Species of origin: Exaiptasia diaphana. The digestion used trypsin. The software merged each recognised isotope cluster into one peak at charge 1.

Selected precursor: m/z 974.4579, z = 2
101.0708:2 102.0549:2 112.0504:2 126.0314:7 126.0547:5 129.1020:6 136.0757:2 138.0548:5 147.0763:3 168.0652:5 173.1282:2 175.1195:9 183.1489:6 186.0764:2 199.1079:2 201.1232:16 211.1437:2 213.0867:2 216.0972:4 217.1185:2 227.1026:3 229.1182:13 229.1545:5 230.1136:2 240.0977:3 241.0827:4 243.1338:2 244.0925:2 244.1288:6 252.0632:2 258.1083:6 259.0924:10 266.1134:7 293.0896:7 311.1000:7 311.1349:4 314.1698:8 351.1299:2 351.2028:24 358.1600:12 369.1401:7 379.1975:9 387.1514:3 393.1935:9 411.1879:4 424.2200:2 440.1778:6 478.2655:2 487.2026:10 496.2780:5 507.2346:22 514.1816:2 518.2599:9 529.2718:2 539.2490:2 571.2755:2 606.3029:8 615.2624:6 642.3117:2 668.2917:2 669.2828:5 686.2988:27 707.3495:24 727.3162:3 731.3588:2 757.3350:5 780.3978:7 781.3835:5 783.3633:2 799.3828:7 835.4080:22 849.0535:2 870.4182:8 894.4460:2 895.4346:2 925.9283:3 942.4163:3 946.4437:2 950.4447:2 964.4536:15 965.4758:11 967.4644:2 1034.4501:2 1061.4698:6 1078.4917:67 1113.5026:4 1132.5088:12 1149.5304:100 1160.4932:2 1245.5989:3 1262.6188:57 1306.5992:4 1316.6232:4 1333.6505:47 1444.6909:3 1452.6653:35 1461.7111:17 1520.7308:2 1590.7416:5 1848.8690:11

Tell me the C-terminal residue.
Arginine [R].

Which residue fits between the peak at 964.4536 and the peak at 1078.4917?
The gap amounts to 114.0381; the matching residue is asparagine (N) at residue mass 114.0429.

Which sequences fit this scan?
DLEEQALANEQTVNSMR
Probability: 0.99

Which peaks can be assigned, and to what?
175.1195 -> y1, 393.1935 -> y3, 507.2346 -> y4, 606.3029 -> y5, 707.3495 -> y6, 835.4080 -> y7, 964.4536 -> y8, 1078.4917 -> y9, 1149.5304 -> y10, 1262.6188 -> y11, 1333.6505 -> y12, 1461.7111 -> y13, 731.3588 -> y13²⁺, 1590.7416 -> y14, 229.1182 -> b2, 358.1600 -> b3, 487.2026 -> b4, 615.2624 -> b5, 686.2988 -> b6, 799.3828 -> b7, 870.4182 -> b8, 1113.5026 -> b10, 946.4437 -> y8-H2O, 1061.4698 -> y9-NH3, 1132.5088 -> y10-NH3, 1245.5989 -> y11-NH3, 1316.6232 -> y12-NH3, 1444.6909 -> y13-NH3, 668.2917 -> b6-H2O, 201.1232 -> a2, 216.0972 -> NE-CO internal, 230.1136 -> QT internal, 240.0977 -> EQ-H2O internal, 241.0827 -> EE-H2O internal, 243.1338 -> LE internal, 244.0925 -> NE internal, 258.1083 -> EQ internal, 259.0924 -> EE internal, 369.1401 -> EEQ-H2O internal, 387.1514 -> EEQ internal, 101.0708 -> immonium Q, 102.0549 -> immonium E

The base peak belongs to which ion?
Assignment for m/z 1149.5304: y10, i.e. the last 10 residues (ANEQTVNSMR), charge 1+.

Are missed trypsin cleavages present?
Count: 0.

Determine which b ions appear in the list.
b2, b3, b4, b5, b6, b7, b8 and b10.